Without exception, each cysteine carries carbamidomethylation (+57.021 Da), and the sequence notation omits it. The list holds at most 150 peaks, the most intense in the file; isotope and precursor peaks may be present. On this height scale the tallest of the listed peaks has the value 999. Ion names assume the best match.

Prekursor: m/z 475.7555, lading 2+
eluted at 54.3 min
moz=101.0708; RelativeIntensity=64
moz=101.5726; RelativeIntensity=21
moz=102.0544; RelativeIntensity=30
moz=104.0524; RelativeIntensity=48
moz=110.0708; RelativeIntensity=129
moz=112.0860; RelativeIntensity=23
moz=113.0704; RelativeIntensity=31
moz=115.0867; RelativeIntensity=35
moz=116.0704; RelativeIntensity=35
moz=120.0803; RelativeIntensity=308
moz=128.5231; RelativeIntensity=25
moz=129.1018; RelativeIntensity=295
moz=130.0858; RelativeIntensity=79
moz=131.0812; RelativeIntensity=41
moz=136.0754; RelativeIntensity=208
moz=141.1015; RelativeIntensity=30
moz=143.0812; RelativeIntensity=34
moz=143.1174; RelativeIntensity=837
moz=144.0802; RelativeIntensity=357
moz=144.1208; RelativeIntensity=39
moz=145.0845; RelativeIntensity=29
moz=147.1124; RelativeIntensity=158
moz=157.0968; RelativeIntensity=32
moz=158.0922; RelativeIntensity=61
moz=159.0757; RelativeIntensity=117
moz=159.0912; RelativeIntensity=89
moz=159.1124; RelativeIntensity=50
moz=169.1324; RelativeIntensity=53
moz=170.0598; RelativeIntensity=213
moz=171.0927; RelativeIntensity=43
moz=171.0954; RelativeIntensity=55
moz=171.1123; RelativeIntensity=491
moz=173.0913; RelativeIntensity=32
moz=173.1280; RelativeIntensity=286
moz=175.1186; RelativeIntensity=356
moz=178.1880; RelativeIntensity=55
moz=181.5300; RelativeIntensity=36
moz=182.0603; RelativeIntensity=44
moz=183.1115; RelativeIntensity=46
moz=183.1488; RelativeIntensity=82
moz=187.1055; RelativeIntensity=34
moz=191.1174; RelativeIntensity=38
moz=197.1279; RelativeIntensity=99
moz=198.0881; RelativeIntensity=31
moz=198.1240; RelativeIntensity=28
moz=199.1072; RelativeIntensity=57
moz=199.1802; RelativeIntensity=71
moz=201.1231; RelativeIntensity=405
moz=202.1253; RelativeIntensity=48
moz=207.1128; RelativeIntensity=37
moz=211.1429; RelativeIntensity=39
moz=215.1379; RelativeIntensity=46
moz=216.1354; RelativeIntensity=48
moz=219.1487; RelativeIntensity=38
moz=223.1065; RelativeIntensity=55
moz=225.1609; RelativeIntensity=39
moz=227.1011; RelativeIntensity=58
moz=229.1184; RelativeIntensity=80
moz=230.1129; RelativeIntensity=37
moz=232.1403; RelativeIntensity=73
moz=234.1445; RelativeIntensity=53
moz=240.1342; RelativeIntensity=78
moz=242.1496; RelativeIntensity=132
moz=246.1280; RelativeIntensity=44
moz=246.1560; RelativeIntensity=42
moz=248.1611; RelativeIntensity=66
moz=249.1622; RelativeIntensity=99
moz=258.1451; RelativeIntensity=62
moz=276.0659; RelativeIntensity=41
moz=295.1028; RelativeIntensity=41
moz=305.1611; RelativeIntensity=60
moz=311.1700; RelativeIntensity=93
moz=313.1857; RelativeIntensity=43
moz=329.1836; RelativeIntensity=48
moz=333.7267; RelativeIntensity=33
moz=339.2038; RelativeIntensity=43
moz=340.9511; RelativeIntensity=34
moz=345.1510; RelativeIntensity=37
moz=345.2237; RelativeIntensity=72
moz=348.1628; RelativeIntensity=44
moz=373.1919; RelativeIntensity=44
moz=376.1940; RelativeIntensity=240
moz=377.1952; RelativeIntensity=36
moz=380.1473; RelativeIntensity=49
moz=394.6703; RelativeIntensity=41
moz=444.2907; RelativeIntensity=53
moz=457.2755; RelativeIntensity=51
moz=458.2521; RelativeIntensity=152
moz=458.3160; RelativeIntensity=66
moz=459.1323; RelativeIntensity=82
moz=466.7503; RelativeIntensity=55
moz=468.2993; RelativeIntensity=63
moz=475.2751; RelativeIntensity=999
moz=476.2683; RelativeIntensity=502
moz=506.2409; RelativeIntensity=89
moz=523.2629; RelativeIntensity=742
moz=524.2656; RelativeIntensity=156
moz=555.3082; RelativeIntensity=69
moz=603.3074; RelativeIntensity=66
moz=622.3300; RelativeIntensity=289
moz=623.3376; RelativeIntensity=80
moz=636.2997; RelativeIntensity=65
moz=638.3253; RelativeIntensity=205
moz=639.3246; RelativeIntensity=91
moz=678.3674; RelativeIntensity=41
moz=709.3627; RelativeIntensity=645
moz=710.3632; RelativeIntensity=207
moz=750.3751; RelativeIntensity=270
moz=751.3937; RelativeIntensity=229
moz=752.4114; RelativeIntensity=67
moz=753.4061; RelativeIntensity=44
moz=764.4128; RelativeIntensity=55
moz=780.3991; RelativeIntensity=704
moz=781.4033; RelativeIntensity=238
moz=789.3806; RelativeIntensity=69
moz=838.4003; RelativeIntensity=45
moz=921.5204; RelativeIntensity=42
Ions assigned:
y_1 +R: 175.1186
y_3 +SN: 376.1940
y_4 +F: 523.2629
y_5 +V: 622.3300
y_6 +S: 709.3627
y_7 +A: 780.3991
b_2 +GL: 171.1123
b_3 +A: 242.1496
b_4 +S: 329.1836
y_1-NH3: 158.0922
b_4-H2O: 311.1700
a_2: 143.1174
precursor-H2O²⁺: 466.7503
AS-CO internal: 131.0812
AS internal: 159.0757
SV-CO internal: 159.1124
SV internal: 187.1055
ASV-H2O internal: 240.1342
ASV internal: 258.1451
R-NH3 immonium: 112.0860
F immonium: 120.0803
a_2 isotope: 144.1208
y_3 isotope: 377.1952
y_4 isotope: 524.2656
y_5 isotope: 623.3376
y_6 isotope: 710.3632
y_7 isotope: 781.4033
ID: GLASVFSNR
Confidence: 0.99
Monoisotopic mass: 949.4981 Da | Intensity explained: 43% | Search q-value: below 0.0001 | Taxon: Homo sapiens | Observed mass: 949.496 Da | Residues the ladder does not order: G1-L2, S7-N8

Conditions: The sample material stems from Homo sapiens. The sample: material: retinal pigment epithelium, organelle-enriched fraction; clinical group: early AMD (Minnesota Grading System stage 2). enzyme=trypsin. MS used: Orbitrap Fusion Lumos.